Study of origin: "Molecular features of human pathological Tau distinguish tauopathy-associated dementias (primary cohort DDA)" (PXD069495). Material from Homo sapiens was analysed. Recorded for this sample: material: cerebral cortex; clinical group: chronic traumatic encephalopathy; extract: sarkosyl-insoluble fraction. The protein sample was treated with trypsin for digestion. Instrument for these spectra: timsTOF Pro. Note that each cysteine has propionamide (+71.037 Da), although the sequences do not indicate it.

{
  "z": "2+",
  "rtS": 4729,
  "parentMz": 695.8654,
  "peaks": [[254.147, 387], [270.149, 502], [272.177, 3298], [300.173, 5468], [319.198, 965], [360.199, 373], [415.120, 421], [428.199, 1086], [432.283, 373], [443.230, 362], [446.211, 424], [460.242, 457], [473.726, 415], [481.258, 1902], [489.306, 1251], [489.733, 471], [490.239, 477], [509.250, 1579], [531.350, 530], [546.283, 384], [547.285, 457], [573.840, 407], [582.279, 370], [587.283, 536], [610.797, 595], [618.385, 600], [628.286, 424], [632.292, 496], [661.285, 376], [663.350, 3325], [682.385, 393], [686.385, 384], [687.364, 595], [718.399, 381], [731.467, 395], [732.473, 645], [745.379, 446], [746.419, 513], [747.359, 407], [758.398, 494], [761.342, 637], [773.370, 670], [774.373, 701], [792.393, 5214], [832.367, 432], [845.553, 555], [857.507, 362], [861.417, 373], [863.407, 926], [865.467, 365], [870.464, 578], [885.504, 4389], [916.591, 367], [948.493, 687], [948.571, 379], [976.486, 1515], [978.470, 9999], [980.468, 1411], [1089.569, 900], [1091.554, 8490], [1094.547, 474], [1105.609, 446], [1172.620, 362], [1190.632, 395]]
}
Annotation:
  319.198 y3+
  432.283 y4+
  489.306 y5+
  663.350 y6+
  792.393 y7+
  978.470 y8+
  489.733 y8++
  1091.554 y9+
  546.283 y9++
  300.173 b2+
  774.373 y7-H2O+
  272.177 a2+
  446.211 int CGIT
  490.239 y8++ 13C
Proposed peptide: LWIWECGITAK
Assignment confidence: 99%
Close rivals: -
Modified residues: only the fixed ones
Chemical formula: C66H99N15O16S
Calculated mass: 1389.7115 Da
Error: +3.4 ppm
Explained intensity: 55%
Cleavages seen: 7 of 10
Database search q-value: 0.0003
Protein match: Ribonuclease inhibitor (RNH1, P13489)
Organism: Homo sapiens
Specificity: one end was not made by the enzyme